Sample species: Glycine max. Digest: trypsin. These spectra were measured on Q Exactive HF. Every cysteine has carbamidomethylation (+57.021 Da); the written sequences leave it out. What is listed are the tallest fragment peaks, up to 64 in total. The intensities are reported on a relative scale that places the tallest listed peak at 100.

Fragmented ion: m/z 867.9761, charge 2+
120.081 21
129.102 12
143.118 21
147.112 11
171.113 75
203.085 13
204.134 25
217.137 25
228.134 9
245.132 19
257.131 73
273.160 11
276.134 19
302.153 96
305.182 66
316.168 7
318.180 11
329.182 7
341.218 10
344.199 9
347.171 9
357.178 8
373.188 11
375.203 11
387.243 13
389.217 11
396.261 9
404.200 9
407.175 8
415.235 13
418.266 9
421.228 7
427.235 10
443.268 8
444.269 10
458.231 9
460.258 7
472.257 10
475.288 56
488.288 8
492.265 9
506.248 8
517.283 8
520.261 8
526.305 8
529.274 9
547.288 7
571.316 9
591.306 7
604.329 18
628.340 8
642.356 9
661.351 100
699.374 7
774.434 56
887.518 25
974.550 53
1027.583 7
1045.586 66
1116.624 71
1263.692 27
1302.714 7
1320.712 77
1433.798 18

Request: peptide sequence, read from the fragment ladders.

From precursor m/z 867.9761 and charge 2+, the neutral mass comes to 1733.938 Da.

Reading from the C-terminal end, the y series starts at water plus a proton (19.018):
y1 147.112: +128.094 = K
y2 204.134: +57.022 = G
y3 305.182: +101.048 = T
y4 418.266: +113.084 = L/I
y5 475.288: +57.022 = G
y6 604.329: +129.041 = E
y7 661.351: +57.022 = G
y8 774.434: +113.083 = L/I
y9 887.518: +113.084 = L/I
y10 974.550: +87.032 = S
y11 1045.586: +71.036 = A
y12 1116.624: +71.038 = A
y13 1263.692: +147.068 = F
y14 1320.712: +57.020 = G
y15 1433.798: +113.086 = L/I
Step from the final y ion to the whole peptide (MH+): 301.15 = a gap, left open

From the N-terminus, the b series, with one proton (1.007) as its origin:
b2 171.113: +170.106 = tentatively A + V, or G + L/I, order unknown
b3 302.153: +131.040 = M
b4 415.235: +113.082 = L/I
b5 472.257: +57.022 = G

From these steps alone: {170.106}MLGFAASLLGEGLTGK. Read L as L or I.

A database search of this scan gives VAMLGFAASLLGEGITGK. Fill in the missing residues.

170.106: VA, 170.106 by calculation
The peptide's calculated mass is 1733.939 Da.

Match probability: 99%
Matched peaks:
* 661.351 = y7
* 302.153 = b3
* 1320.712 = y14
* 171.113 = b2
* 1116.624 = y12
* 1045.586 = y11
* 305.182 = y3
* 475.288 = y5
* 774.434 = y8
* 974.550 = y10
* 1263.692 = y13
* 887.518 = y9
* 217.137 = int ML-CO
* 204.134 = y2
* 143.118 = a2
* 120.081 = imm F
* 245.132 = int ML
* 276.134 = int GFA
* 604.329 = y6
* 1433.798 = y15
* 387.243 = a4
* 415.235 = b4
* 203.085 = int AM
* 129.102 = y1-H2O
* 373.188 = int AMLG
* 389.217 = int LGFA
* 318.180 = int LGF
* 147.112 = y1
* 472.257 = b5
* 418.266 = y4
* 347.171 = int GFAA
* 357.178 = int LGEG
* 1302.714 = y14-H2O
* 316.168 = int AML
* 329.182 = int GITG
* 1027.583 = y11-H2O